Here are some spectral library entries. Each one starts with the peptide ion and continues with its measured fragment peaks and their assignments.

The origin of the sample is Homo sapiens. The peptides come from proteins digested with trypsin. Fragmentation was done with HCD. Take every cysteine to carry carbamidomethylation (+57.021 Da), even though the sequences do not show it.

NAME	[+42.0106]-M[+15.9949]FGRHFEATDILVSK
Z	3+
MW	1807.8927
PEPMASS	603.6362
m/z	intensidad	asignación
110.071	10	immonium H
116.071	5
120.081	33	immonium F
126.055	14
129.102	27	y1-H2O
130.087	12	y1-NH3
136.076	5
147.113	32	y1
216.136	12	y2-H2O
227.120	5
234.145	76	y2
330.166	8	int. TDI
333.213	17	y3
344.158	9	b5²⁺
403.696	9
417.694	8	b6²⁺
446.302	11	y4
450.221	8
468.221	8
481.825	7
482.212	18	b7²⁺
482.721	11
482.826	10
483.827	12
485.736	5
517.738	10
559.394	5
562.643	6
562.970	10
568.262	5
576.320	10
576.645	6
579.761	5
581.330	6
582.303	29	p-CH4SO³⁺
585.274	6
585.964	6
593.766	13
594.289	7
597.647	12
597.964	17	p-NH3³⁺
616.763	15	b10-H2O²⁺
625.767	100	b10²⁺
650.321	6
668.313	13
668.829	10
673.321	9
674.423	6
682.308	42	b11²⁺
687.300	16	b5
706.867	6
736.898	24	y13²⁺
738.849	18	b12²⁺
739.370	10
775.480	12
810.432	27	y14²⁺
846.494	21	y8
975.570	10
1016.941	5
1250.577	8
1363.656	5
Chance of being right: 99%

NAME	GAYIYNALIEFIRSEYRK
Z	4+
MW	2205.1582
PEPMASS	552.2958
m/z	intensidad	asignación
101.070	22	a2
113.407	5
129.066	14	b2
132.437	4
133.031	4
136.075	84	immonium Y
152.877	4
158.093	5
171.829	4
189.132	7
207.110	4
213.391	4
218.592	4
237.300	4
249.158	29
277.157	11
278.115	11	int. YN
292.127	19	b3
346.670	5
349.152	5	int. YNA
405.218	9	b4
414.757	4
442.349	4
466.280	10	y3
467.198	7
472.313	4
549.808	17	y8²⁺
550.292	17
554.267	5
556.107	4
559.476	4
571.156	4
575.302	4
598.325	5
605.329	5	y9-H2O²⁺
606.832	15
607.342	8
614.327	66	y9²⁺
625.308	8
653.353	6
662.372	7
670.868	100	y10²⁺
701.357	5
727.412	26	y11²⁺
727.907	26	y11²⁺ M+1
728.429	8
736.348	7
753.375	7
762.951	17
763.437	18
819.945	22	y13²⁺
820.977	5
849.436	7
850.268	5
893.495	9
901.478	39	y14²⁺
902.517	10
966.634	7
1140.978	7
1219.943	8
1397.633	7
1489.464	5
1628.804	5
Chance of being right: 99%

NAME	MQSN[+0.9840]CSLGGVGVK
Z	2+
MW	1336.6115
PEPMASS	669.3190
m/z	intensidad	asignación
110.072	2
129.103	8	y1-H2O
130.087	6	y1-NH3
147.114	11	y1
149.075	38
173.093	2
175.120	3
197.129	2
199.072	3
202.083	3
212.104	2
216.099	3	int. QS
226.054	3
232.113	2	a2
243.081	26	b2-NH3
246.183	3	y2
260.108	43	b2
268.167	3
271.142	3	int. GGVG
272.172	2
295.105	3
303.204	21	y3
312.102	4
313.115	5
329.128	2	b3-H2O
340.126	2
342.217	2
347.140	9	b3
351.204	5
363.098	2	int. SN[+0.9840]C
369.223	4
370.211	3
379.234	2
402.274	6	y4
451.159	2
459.295	11	y5
474.131	2
516.317	38	y6
533.309	2
585.790	2
586.281	3
594.791	14	y12-H2O²⁺
603.795	2	y12²⁺
629.402	14	y7
643.285	2
651.797	5
653.310	2
660.324	3
660.805	3	p-NH3²⁺
661.309	4	p-NH3²⁺ M+1
671.392	5
716.433	25	y8
877.448	20
974.472	2	y10-NH3
991.492	21	y10
1060.510	5	y11-H2O
1061.508	8	y11-NH3
1062.496	4
1075.538	3
1078.526	100	y11
1172.538	2
1189.561	11	y12-NH3
1206.584	4	y12
1217.544	3
Chance of being right: 99%